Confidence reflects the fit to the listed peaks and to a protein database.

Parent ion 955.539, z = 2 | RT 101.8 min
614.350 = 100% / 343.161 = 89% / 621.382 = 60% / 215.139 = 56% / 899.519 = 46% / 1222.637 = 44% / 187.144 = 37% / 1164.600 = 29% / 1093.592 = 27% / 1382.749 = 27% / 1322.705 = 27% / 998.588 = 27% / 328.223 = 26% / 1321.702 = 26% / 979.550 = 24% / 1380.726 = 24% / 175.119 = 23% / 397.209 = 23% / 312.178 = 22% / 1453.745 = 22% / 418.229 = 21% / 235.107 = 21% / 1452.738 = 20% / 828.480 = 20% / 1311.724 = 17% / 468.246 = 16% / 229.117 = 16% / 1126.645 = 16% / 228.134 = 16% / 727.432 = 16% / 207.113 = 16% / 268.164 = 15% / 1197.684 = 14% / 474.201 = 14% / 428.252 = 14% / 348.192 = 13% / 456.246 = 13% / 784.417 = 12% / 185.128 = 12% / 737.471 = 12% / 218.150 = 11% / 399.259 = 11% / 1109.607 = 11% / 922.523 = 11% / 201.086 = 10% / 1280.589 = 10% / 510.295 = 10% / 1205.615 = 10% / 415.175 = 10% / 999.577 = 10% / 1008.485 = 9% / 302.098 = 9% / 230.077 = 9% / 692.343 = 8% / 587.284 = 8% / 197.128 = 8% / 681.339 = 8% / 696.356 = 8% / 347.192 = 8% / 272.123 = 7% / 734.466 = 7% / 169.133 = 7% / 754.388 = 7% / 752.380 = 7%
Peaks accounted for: 218.150 y(2) +AK, 347.192 y(3) +E, 418.229 y(4) +A, 614.350 y(6) +PV, 727.432 y(7) +L, 828.480 y(8) +T, 899.519 y(9) +A, 998.588 y(10) +V, 1126.645 y(11) +Q, 1197.684 y(12) +A, 1311.724 y(13) +N, 215.139 b(2) +TL, 328.223 b(3) +L, 399.259 b(4) +A, 784.417 b(8), 197.128 b(2)-H2O, 510.295 b(5)-H2O, 696.356 b(7)-NH3, 187.144 a(2), 268.164 internal-PVA, 272.123 internal-AEA, 397.209 internal-PVAE, 468.246 internal-PVAEA
Top candidate: TLLAEANAQVATLPVAEAK (fairly high)
Theoretical neutral mass: 1909.0520 Da
Bonds covered: 14 of 18
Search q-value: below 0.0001
Protein match: Rhodanese domain protein (SPO1432, Q5LTI2)
Protein positions: 11-29
Species: Ruegeria pomeroyi
Residues whose order the peaks leave open: T1-L2, E5-A6, P14-V15, A18-K19
Apparently also in the isolation window: LNDIMVENGGMIPLVHR, charge 2, m/z 954.49; its peaks: 175.119 y(1), 228.134 b(2), 312.178 y(2), 343.161 b(3), 456.246 b(4), 587.284 b(5), 621.382 y(5), 734.466 y(6), 922.523 y(8), 979.550 y(9), 1093.592 y(10), 1222.637 y(11), 1321.702 y(12), 1452.738 y(13)

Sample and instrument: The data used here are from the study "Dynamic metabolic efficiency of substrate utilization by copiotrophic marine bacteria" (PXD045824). The study covers Alteromonas macleodii and Ruegeria pomeroyi DSS-3. Conditions of this sample: strain: DSS-3; material: cells; medium: acetate. Proteins were subjected to digestion with trypsin. Data were collected on Orbitrap Fusion.